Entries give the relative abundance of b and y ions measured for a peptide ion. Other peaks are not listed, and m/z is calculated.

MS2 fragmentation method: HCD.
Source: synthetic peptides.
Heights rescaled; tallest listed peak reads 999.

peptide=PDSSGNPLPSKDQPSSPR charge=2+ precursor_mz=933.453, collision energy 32
175.119 19 y1+
213.087 50 b2+
272.172 82 y2+
300.119 68 b3+
359.204 31 y3+
387.151 24 b4+
444.173 26 b5+
446.236 13 y4+
501.254 3 y9++
540.770 5 b11++
543.289 240 y5+
549.781 95 y10++
558.215 345 b6+
606.323 11 y11++
654.849 105 y12++
655.268 65 b7+
671.347 519 y6+
711.870 59 y13++
768.352 282 b8+
783.897 59 y15++
786.374 125 y7+
827.413 471 y16++
865.405 10 b9+
884.927 59 y17++
914.469 53 y8+
952.437 12 b10+
1001.501 60 y9+
1080.532 38 b11+
1098.554 999 y10+
1195.559 182 b12+
1211.638 70 y11+
1308.691 479 y12+
1323.618 52 b13+
1422.734 26 y13+
1479.755 22 y14+
1507.702 4 b15+
1566.787 6 y15+
1594.734 4 b16+

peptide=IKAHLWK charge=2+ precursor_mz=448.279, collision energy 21
147.113 138 y1+
242.186 212 b2+
313.223 28 b3+
327.690 14 y5++
333.192 100 y2+
375.227 28 b6++
391.737 413 y6++
446.276 69 y3+
450.282 67 b4+
563.366 71 b5+
583.335 93 y4+
654.372 999 y5+
749.446 137 b6+
782.467 194 y6+

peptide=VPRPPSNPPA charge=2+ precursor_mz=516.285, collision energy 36
187.108 366 y2+
197.128 15 b2+
284.160 737 y3+
353.230 99 b3+
374.709 36 b7++
398.203 6 y4+
423.235 18 b8++
450.282 5 b4+
471.761 8 b9++
634.367 48 b6+
679.341 27 y7+
748.410 999 b7+
835.442 18 y8+
845.463 15 b8+
932.495 44 y9+

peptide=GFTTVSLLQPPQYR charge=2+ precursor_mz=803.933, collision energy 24
175.119 15 y1+
205.097 15 b2+
306.145 19 b3+
338.182 16 y2+
407.193 19 b4+
466.241 4 y3+
506.261 48 b5+
563.294 25 y4+
593.293 24 b6+
660.346 999 y5+
701.888 3 y12++
706.377 46 b7+
775.422 4 y13++
788.405 232 y6+
819.461 68 b8+
901.489 194 y7+
947.520 61 b9+
1014.573 60 y8+
1044.572 5 b10+
1101.605 248 y9+
1200.674 35 y10+
1301.721 13 y11+
1402.769 3 y12+

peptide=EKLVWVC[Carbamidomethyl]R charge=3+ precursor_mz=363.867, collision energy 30
175.119 401 y1+
258.145 65 b2+
335.150 999 y2+
371.229 116 b3+
434.218 797 y3+
470.297 51 b4+
620.297 195 y4+

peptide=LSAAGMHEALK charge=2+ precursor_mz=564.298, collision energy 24
147.113 190 y1+
201.123 275 b2+
260.197 61 y2+
272.160 178 b3+
331.234 73 y3+
343.198 168 b4+
393.202 49 y7++
400.219 30 b5+
428.721 210 y8++
434.703 14 b9++
460.277 78 y4+
464.239 954 y9++
507.755 999 y10++
531.260 24 b6+
597.336 194 y5+
668.318 42 b7+
728.376 104 y6+
785.397 602 y7+
797.361 69 b8+
856.435 417 y8+
868.398 110 b9+
927.472 448 y9+
981.482 214 b10+
1014.504 201 y10+

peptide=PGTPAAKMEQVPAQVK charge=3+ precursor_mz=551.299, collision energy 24
147.113 34 y1+
155.081 151 b2+
246.181 22 y2+
256.129 349 b3+
271.668 40 y5++
321.203 6 y6++
377.699 11 b8++
442.221 24 b9++
495.256 60 b6+
506.250 23 b10++
542.330 391 y5+
555.784 54 b11++
579.321 13 y10++
614.840 29 y11++
623.351 13 b7+
641.398 51 y6+
650.358 81 y12++
698.884 999 y13++
703.858 24 b14++
749.408 150 y14++
753.393 13 b15++
769.457 69 y7+
777.919 224 y15++
898.499 38 y8+
1011.493 10 b10+
1029.540 34 y9+

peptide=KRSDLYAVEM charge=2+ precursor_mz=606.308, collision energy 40
150.058 566 y1+
279.101 57 y2+
285.203 26 b2+
382.208 61 b6++
417.727 126 b7++
487.262 451 b4+
600.346 261 b5+
763.410 324 b6+
834.447 999 b7+
933.515 164 b8+
1062.558 63 b9+

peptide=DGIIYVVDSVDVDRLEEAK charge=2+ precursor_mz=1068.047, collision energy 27
147.113 176 y1+
218.150 322 y2+
286.140 999 b3+
347.193 133 y3+
399.224 660 b4+
562.287 573 b5+
661.356 656 b6+
745.420 370 y6+
760.424 125 b7+
787.407 118 y14++
868.939 415 y15++
925.481 334 y16++
959.516 404 y8+
1010.534 349 y18++
1074.543 304 y9+
1173.611 167 y10+
1260.643 508 y11+
1375.670 603 y12+
1474.738 727 y13+
1573.807 351 y14+
1736.870 215 y15+